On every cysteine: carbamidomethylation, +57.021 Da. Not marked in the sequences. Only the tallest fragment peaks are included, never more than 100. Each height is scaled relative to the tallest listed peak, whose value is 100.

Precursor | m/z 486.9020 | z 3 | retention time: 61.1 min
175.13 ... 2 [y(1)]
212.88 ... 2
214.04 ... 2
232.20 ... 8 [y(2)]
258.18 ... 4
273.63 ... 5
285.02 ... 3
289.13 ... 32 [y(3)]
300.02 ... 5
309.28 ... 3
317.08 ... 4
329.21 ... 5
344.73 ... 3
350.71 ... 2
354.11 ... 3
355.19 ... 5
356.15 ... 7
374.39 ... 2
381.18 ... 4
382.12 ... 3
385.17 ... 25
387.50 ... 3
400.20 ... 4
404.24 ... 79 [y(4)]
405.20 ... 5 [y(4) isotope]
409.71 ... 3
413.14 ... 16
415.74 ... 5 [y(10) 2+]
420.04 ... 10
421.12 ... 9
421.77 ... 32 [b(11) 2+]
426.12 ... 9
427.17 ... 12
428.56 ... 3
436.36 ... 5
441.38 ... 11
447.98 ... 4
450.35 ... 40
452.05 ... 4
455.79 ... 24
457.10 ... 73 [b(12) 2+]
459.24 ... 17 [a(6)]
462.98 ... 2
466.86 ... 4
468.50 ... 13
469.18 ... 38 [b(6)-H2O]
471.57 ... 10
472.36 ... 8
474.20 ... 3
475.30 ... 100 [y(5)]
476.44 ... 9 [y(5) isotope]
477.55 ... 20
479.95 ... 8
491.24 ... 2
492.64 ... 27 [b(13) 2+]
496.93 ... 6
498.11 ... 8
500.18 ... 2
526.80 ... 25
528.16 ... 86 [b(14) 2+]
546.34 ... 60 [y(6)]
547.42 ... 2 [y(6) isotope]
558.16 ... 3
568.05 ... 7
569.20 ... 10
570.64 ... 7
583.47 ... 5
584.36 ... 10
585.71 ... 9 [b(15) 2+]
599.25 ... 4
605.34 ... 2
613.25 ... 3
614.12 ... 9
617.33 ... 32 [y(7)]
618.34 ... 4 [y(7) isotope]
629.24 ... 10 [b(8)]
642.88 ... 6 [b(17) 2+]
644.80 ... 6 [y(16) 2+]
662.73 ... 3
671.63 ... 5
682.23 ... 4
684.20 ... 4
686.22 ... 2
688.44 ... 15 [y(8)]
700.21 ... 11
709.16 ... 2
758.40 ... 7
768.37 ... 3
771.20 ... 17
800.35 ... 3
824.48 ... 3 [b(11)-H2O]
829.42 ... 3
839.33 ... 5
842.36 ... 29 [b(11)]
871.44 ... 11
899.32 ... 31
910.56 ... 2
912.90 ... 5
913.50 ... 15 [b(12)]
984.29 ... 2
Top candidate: LGGGSDAAAAAAAADGGR
P(correct): 45%
Competing matches: IGGGSDAAAAAAAADGGR (prob. 45%); GLGGESGAAAAAAADGGR (prob. 10%)
Precursor neutral mass: 1457.684 Da

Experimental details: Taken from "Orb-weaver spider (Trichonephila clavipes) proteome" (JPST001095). The sample is from Trichonephila clavipes. Proteins were subjected to digestion with trypsin. Spectra from LTQ Orbitrap. Expect fragment mass errors of up to 0.5 m/z.